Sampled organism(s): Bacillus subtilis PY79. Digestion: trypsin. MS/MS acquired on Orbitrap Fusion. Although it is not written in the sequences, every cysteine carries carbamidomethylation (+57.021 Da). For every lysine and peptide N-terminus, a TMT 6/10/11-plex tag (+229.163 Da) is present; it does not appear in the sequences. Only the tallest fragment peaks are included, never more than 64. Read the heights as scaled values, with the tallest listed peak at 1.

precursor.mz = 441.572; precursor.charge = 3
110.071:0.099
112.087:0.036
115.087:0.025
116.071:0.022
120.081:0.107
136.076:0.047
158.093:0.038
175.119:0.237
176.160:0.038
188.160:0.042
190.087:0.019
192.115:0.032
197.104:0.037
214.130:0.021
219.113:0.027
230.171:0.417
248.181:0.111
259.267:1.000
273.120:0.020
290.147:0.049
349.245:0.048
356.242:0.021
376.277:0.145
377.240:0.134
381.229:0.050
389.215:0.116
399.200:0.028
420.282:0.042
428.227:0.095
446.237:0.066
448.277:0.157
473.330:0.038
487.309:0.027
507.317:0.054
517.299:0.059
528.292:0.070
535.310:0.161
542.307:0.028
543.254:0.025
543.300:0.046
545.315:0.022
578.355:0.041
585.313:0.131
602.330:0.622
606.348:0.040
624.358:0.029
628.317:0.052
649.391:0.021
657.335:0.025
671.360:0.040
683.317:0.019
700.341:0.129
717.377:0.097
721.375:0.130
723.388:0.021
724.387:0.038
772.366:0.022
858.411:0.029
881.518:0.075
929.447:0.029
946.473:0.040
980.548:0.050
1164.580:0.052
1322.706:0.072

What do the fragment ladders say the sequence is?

The precursor ion at m/z 441.572 carries charge 3+, so its neutral mass is 1321.694 Da.

In the y series, reading runs from the C-terminus and begins at water plus a proton (19.018):
y1 175.119: +156.101 = R
y2 290.147: +115.028 = D
y3 389.215: +99.068 = V
y4 545.315: +156.100 = R
y(n) 946.473: +401.158 = unidentified residues
The gap from the last y ion to the whole peptide (MH+) is 376.23, which corresponds to F with the terminal +229.16

From the N-terminus, the b series, with one proton (1.007) as its origin:
b1 377.240: +376.233 = F with the terminal +229.16
b2 448.277: +71.037 = A
b3 535.310: +87.033 = S
b4 606.348: +71.038 = A
b5 721.375: +115.027 = D

From b 721.375, y 545.315 and the neutral mass: 57.02 = G

It matches FASADGRVDR, which is 1321.694 Da by calculation.

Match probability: 0.99
Marked peaks:
* 175.119 = y1
* 290.147 = y2
* 389.215 = y3
* 545.315 = y4
* 946.473 = y9
* 377.240 = b1
* 448.277 = b2
* 535.310 = b3
* 606.348 = b4
* 721.375 = b5
* 158.093 = y1-NH3
* 273.120 = y2-NH3
* 528.292 = y4-NH3
* 585.313 = y5-NH3
* 700.341 = y6-NH3
* 858.411 = y8-NH3
* 929.447 = y9-NH3
* 517.299 = b3-H2O
* 349.245 = a1
* 420.282 = a2
* 507.317 = a3
* 578.355 = a4
* 1322.706 = prec
* 214.130 = internal-GR
* 428.227 = internal-DGRV
* 112.087 = immonium R-NH3
* 120.081 = immonium F
* 230.171 = cleaved tag